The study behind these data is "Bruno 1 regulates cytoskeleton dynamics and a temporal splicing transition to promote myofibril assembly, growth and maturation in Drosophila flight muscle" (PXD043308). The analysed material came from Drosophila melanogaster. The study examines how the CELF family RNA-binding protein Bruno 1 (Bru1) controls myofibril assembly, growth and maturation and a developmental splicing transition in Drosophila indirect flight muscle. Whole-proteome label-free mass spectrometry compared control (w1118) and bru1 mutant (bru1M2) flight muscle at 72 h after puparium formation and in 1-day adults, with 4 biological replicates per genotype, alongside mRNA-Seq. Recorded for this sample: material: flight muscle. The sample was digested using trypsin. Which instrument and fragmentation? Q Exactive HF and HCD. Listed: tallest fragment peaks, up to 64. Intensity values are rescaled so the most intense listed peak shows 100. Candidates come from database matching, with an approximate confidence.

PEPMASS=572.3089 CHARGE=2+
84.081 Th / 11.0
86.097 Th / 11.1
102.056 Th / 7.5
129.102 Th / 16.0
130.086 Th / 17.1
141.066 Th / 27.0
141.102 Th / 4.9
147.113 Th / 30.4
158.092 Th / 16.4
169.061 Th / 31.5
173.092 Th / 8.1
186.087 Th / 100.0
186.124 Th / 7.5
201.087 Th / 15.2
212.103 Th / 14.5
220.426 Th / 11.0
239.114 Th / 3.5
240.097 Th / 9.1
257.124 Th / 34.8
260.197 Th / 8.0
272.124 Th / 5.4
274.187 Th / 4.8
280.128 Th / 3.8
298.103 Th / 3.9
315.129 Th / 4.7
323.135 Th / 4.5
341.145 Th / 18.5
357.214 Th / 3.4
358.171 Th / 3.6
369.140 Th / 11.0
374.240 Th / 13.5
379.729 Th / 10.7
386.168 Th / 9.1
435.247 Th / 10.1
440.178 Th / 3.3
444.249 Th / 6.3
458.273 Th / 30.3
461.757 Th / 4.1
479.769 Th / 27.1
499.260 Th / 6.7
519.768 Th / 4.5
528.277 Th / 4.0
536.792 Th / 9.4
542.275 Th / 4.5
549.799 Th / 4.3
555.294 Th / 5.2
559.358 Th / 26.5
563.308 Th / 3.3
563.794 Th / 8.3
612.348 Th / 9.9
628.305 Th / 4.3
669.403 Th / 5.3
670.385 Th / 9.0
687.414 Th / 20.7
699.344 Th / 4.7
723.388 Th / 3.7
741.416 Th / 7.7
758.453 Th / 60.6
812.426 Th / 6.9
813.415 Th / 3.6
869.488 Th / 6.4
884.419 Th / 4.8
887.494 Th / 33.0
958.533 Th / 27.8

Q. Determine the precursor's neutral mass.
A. 1142.603 Da. Working: subtract the proton mass 1.00728 from the m/z, then multiply by 2.

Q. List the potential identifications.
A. ANAEAQK(cam)NIK (prob. 90%)

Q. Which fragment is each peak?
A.
mz,ion
84.081,immonium K-NH3
86.097,immonium L/I
102.056,immonium E
129.102,y1-H2O
130.086,y1-NH3
147.113,y1
158.092,a2
169.061,b2-NH3
173.092,AE-CO internal
186.087,b2
201.087,AE internal
239.114,b3-H2O
240.097,b3-NH3
257.124,b3
260.197,y2
272.124,AEA internal
315.129,NAE internal
357.214,y3-NH3
358.171,a4
369.140,b4-NH3
374.240,y3
379.729,y6^2
386.168,b4
435.247,y7-H2O^2
440.178,b5-NH3
444.249,y7^2
479.769,y8^2
499.260,b9^2
528.277,y9-NH3^2
536.792,y9^2
559.358,y4
563.308,precursor-H2O^2
563.794,precursor-NH3^2
670.385,y5-NH3
687.414,y5
758.453,y6
869.488,y7-H2O
884.419,b8
887.494,y7
958.533,y8